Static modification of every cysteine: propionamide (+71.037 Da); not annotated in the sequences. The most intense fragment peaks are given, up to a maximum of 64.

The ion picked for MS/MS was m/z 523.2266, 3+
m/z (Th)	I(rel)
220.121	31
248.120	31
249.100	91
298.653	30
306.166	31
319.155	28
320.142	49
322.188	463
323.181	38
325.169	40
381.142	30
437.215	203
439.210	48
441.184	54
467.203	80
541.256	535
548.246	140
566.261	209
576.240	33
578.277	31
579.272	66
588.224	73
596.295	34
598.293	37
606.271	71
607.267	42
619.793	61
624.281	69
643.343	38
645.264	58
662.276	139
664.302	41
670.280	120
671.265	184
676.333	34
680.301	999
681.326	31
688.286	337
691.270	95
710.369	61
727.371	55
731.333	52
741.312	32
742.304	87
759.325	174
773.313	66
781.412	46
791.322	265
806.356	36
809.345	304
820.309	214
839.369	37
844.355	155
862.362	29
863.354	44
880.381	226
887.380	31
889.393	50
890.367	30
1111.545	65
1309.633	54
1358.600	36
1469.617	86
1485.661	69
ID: QHAFGM[Oxidation]AENEDFR
How sure: 99%
Modified residues: oxidation on M6
Formula: C66H94N20O23S
Calculated monoisotopic mass: 1566.6521 Da
Precursor error: +3.7 ppm
Intensity explained: 62%
Backbone bonds with an ion: 7 of 12
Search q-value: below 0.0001
Residues the ladder does not order: Q1-G5, F12-R13
Ions assigned: y_5 = 680.301; b_5 = 541.256; y_2 = 322.188; b_6 = 688.286; y_6 = 809.345; y_7 = 880.381; y_4 = 566.261; y_3 = 437.215; b_6-NH3 = 671.265; b_7 = 759.325; y_4-H2O = 548.246; b_6-H2O = 670.280; b_2-NH3 = 249.100; b_7-NH3 = 742.304; b_4-NH3 = 467.203; a_7 = 731.333; y_7-NH3 = 863.354; b_7-H2O = 741.312; y_7-H2O = 862.362; b_3-H2O = 319.155

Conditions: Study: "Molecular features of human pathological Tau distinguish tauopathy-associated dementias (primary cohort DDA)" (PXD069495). Species: Homo sapiens. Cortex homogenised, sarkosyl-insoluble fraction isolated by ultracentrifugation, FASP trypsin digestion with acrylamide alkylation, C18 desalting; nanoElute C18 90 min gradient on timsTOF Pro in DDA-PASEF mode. The sample: material: cerebral cortex; clinical group: Alzheimer disease; extract: sarkosyl-insoluble fraction. Proteins were digested with trypsin. For these measurements the instrument was timsTOF Pro.